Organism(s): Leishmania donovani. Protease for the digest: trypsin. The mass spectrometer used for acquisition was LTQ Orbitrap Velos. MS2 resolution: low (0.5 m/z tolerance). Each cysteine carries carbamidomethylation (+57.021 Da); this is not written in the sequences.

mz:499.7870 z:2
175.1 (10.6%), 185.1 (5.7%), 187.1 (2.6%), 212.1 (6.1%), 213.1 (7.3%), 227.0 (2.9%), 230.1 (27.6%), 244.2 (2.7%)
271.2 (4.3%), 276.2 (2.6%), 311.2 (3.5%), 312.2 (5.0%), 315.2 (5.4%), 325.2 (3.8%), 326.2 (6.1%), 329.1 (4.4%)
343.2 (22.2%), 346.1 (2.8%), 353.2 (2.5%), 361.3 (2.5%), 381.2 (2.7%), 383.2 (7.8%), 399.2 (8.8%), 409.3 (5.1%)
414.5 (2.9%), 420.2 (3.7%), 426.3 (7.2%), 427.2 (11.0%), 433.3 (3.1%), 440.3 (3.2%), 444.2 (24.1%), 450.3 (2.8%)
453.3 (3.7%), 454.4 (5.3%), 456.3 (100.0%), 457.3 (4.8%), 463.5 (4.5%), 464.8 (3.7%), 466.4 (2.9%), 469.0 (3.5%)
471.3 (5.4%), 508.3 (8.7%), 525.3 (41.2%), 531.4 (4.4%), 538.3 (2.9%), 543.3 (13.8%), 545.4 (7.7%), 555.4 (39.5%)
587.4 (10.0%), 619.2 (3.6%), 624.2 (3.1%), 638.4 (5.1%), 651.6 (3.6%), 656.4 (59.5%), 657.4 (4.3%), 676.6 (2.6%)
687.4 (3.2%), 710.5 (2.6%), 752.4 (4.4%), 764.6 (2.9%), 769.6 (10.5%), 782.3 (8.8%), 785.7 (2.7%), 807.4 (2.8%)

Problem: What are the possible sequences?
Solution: DNLTVPLAR
Certainty: almost certain
Other possibilities: -

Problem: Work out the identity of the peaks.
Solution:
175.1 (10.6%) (y(1)), 185.1 (5.7%) (unknown), 187.1 (2.6%) (unknown), 212.1 (6.1%) (b(2)-H2O), 213.1 (7.3%) (b(2)-NH3), 227.0 (2.9%) (unknown), 230.1 (27.6%) (b(2)), 244.2 (2.7%) (unknown)
271.2 (4.3%) (unknown), 276.2 (2.6%) (unknown), 311.2 (3.5%) (unknown), 312.2 (5.0%) (unknown), 315.2 (5.4%) (a(3)), 325.2 (3.8%) (b(3)-H2O), 326.2 (6.1%) (b(3)-NH3), 329.1 (4.4%) (unknown)
343.2 (22.2%) (b(3)), 346.1 (2.8%) (unknown), 353.2 (2.5%) (unknown), 361.3 (2.5%) (unknown), 381.2 (2.7%) (unknown), 383.2 (7.8%) (unknown), 399.2 (8.8%) (unknown), 409.3 (5.1%) (unknown)
414.5 (2.9%) (unknown), 420.2 (3.7%) (unknown), 426.3 (7.2%) (b(4)-H2O), 427.2 (11.0%) (b(4)-NH3), 433.3 (3.1%) (unknown), 440.3 (3.2%) (unknown), 444.2 (24.1%) (b(4)), 450.3 (2.8%) (unknown)
453.3 (3.7%) (unknown), 454.4 (5.3%) (unknown), 456.3 (100.0%) (y(4)), 457.3 (4.8%) (y(4) 13C), 463.5 (4.5%) (unknown), 464.8 (3.7%) (unknown), 466.4 (2.9%) (unknown), 469.0 (3.5%) (unknown)
471.3 (5.4%) (unknown), 508.3 (8.7%) (unknown), 525.3 (41.2%) (b(5)-H2O), 531.4 (4.4%) (unknown), 538.3 (2.9%) (y(5)-NH3), 543.3 (13.8%) (b(5)), 545.4 (7.7%) (unknown), 555.4 (39.5%) (y(5))
587.4 (10.0%) (unknown), 619.2 (3.6%) (unknown), 624.2 (3.1%) (unknown), 638.4 (5.1%) (y(6)-H2O), 651.6 (3.6%) (unknown), 656.4 (59.5%) (y(6)), 657.4 (4.3%) (y(6) 13C), 676.6 (2.6%) (unknown)
687.4 (3.2%) (unknown), 710.5 (2.6%) (unknown), 752.4 (4.4%) (unknown), 764.6 (2.9%) (unknown), 769.6 (10.5%) (y(7)), 782.3 (8.8%) (unknown), 785.7 (2.7%) (unknown), 807.4 (2.8%) (b(8)-NH3)

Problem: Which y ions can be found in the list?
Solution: y1, y4, y5, y6 and y7.

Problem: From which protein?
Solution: Proline dehydrogenase (LDBPK_261590, A0A3Q8IFX0), residues 501 to 509 (shared; other genes: 1).

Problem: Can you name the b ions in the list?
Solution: b2, b3, b4 and b5.